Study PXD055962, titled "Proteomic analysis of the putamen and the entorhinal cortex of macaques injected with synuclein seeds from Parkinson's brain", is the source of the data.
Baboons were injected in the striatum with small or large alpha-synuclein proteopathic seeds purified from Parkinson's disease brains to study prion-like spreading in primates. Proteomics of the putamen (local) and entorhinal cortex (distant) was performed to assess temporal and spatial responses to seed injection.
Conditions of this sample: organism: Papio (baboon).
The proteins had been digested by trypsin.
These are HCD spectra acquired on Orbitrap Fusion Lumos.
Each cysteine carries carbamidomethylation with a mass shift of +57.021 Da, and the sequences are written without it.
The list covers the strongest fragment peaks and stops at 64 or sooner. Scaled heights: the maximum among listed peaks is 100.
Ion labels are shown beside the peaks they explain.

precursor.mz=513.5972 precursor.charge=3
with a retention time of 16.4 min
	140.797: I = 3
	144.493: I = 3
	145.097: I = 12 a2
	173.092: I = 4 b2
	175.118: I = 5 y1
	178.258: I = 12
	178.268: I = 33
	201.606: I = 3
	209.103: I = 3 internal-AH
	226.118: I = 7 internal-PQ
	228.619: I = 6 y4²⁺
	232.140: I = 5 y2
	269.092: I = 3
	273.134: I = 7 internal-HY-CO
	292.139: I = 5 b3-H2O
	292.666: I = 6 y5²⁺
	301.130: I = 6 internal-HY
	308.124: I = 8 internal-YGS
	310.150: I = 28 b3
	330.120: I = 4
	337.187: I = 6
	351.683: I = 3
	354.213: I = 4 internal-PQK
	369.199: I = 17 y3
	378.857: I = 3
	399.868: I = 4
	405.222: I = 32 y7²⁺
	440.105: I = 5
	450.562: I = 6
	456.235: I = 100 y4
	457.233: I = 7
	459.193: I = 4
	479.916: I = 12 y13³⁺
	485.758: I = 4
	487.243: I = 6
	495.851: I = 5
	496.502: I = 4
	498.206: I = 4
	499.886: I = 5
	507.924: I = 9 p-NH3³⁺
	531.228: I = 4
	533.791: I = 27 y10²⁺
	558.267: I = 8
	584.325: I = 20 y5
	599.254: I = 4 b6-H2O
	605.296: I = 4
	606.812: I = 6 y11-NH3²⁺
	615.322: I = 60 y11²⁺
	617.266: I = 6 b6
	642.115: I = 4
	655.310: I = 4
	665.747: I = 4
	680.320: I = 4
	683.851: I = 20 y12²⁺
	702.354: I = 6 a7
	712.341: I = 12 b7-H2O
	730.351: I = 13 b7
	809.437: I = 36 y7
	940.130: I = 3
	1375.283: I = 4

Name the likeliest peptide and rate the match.
TAHYGSLPQKSHGR
ID confidence: 99%